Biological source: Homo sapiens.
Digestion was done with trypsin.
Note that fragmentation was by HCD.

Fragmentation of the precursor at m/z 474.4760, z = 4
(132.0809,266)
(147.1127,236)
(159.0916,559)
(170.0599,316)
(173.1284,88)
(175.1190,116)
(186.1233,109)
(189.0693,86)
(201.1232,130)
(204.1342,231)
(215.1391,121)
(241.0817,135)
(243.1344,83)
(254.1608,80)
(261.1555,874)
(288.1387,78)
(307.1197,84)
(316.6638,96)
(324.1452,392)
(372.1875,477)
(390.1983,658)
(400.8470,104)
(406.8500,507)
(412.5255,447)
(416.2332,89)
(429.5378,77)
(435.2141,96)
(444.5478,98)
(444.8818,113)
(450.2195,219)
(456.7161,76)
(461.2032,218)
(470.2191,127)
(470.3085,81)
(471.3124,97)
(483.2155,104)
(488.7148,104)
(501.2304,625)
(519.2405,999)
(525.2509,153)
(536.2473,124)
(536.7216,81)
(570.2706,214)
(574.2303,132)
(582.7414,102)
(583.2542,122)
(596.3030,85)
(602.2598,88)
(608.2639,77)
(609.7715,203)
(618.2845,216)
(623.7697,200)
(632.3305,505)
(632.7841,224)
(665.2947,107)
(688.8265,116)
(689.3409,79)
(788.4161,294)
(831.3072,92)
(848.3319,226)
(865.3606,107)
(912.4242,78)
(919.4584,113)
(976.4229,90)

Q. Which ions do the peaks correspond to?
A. y5 (519.2405), y3 (261.1555), y4 (390.1983), y5-H2O (501.2304), immonium W (159.0916), y6 (632.3305), y4-H2O (372.1875), b2 (324.1452), y8 (788.4161), y1 (147.1127), y2 (204.1342), b6 (848.3319), b3 (461.2032), y15+++ (570.2706), b10-NH3++ (623.7697), b9-NH3++ (574.2303), precursor-NH3++++ (470.2191), internal-LE-CO (215.1391), b11++ (688.8265), y9 (919.4584), y2-H2O (186.1233), b7++ (488.7148), b9++ (582.7414), y6++ (316.6638), b7 (976.4229), internal-KMGV (416.2332), internal-MG (189.0693), internal-LE (243.1344), internal-MGV (288.1387)

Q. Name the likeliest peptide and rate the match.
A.
#1 WHHEEEKMGVLEEGGK 0.99

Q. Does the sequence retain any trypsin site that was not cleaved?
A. n = 1; after K7.